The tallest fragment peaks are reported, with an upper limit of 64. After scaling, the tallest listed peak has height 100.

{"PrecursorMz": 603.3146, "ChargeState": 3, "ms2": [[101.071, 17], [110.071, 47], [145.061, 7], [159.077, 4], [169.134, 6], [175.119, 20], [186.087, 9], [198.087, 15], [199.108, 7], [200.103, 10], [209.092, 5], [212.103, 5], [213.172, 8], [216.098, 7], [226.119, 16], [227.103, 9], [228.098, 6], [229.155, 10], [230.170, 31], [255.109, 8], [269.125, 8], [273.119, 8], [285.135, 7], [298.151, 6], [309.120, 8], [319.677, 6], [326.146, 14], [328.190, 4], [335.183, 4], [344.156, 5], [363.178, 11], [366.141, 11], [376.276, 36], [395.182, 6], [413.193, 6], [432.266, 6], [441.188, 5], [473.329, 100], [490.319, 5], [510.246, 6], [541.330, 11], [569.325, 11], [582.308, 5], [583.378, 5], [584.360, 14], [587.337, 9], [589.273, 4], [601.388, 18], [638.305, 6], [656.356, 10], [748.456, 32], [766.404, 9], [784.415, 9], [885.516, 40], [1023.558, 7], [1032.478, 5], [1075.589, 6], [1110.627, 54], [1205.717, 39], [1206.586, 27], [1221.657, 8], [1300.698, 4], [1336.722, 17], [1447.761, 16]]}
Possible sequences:
1. GAGSAQPEPQHFQPK[+229.1629] - high
Molecular formula: C77[13C]4H123N22[15N]O24
Monoisotopic mass: 1806.9216 Da
Explained intensity: 68%
Bonds covered: 10 of 14
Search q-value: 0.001
Source protein: Kinesin-like protein KIF1C (KIF1C, O43896)
Location: 1042-1056
Measured neutral mass: 1806.922 Da
Order taken from the database: G1-G3, P7-E8, P9-Q10
Fragment matches:
y1 376.276
y2 473.329
y3 601.388
y4 748.456
y5 885.516
y7 1110.627
y9 1336.722
b3 186.087
b4 273.119
b5 344.156
y3-H2O 583.378
y3-NH3 584.360
y8-H2O 1221.657
y10-NH3 1447.761
b4-H2O 255.109
b5-H2O 326.146
a2 101.071
int(GS) 145.061
int(SA) 159.077
int(AGS-H2O) 198.087
int(PE-CO) 199.108
int(AQ) 200.103
int(PE-H2O) 209.092
int(AGS) 216.098
int(QP) 226.119
int(PE) 227.103
int(HF) 285.135
int(PQH) 363.178
int(QHF) 413.193
int(PQHF) 510.246
int(PEPQH) 589.273
int(PQHFQ) 638.305
H immonium 110.071
intact tag 230.170

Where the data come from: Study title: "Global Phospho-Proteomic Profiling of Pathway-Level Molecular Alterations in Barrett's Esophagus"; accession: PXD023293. Taxonomy: Homo sapiens. Sample details: material: esophageal biopsy; multiplexed: Barrett's esophagus, paired adjacent normal and non-Barrett's control biopsies. Enzyme used for proteolysis: trypsin. The peptides were measured on Q Exactive HF-X. Fragment peaks have been charge-reduced to 1+ wherever their charge could be determined.